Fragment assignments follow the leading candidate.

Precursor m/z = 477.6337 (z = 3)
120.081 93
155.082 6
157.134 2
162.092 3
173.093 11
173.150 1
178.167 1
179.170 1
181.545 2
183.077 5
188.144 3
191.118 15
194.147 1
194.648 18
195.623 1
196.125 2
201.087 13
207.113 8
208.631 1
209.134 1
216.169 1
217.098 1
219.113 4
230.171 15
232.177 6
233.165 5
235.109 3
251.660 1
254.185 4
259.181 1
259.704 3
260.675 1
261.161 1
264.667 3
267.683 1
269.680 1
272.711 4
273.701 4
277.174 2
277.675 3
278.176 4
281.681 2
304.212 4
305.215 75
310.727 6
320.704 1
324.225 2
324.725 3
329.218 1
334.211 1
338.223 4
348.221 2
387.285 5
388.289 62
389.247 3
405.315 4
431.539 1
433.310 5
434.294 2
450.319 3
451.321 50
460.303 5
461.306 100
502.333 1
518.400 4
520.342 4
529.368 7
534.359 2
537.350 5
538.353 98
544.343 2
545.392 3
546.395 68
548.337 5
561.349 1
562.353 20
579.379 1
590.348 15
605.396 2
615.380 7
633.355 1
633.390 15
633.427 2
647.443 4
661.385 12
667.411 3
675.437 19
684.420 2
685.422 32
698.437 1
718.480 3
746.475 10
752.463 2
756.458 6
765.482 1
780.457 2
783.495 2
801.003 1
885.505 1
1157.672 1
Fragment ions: 451.32 is y1+, 538.35 is y2+, 269.68 is y2++, 685.42 is y3+, 756.46 is y4+, 885.51 is y5+, 546.40 is b2+, 273.70 is b2++, 675.44 is b3+, 338.22 is b3++, 746.48 is b4+, 433.31 is y1-H2O+, 434.29 is y1-NH3+, 520.34 is y2-H2O+, 260.68 is y2-H2O++, 667.41 is y3-H2O+, 334.21 is y3-H2O++, 529.37 is b2-NH3+, 329.22 is b3-H2O++, 518.40 is a2+, 647.44 is a3+, 718.48 is a4+, 173.09 is int. EA-CO, 183.08 is int. EA-H2O, 191.12 is int. AF-CO, 201.09 is int. EA, 207.11 is int. FS-CO, 217.10 is int. FS-H2O, 219.11 is int. AF, 235.11 is int. FS, 534.36 is int. K[TMTpro]E-CO, 544.34 is int. K[TMTpro]E-H2O, 562.35 is int. K[TMTpro]E, 615.38 is int. K[TMTpro]EA-H2O, 633.39 is int. K[TMTpro]EA, 780.46 is int. K[TMTpro]EAF, 120.08 is immonium F, 305.22 is intact tag
Call: LK[TMTpro]EAFSK[TMTpro]
Probability correct: 0.95
Mods: a TMTpro tag on K2 and a TMTpro tag on K7 | Elemental formula: C54[13C]14H113N11[15N]4O17 | Theoretical neutral mass: 1429.8790 Da | Cleavages seen: 5 of 6 | Protein's organism: Mus musculus | Precursor neutral mass: 1429.879 Da | Order not fixed by the main ion series: L1-K2

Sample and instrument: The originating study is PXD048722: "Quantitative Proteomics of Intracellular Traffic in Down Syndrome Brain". Sample origin: Mus musculus. Digestion: trypsin. MS instrument: Orbitrap Fusion.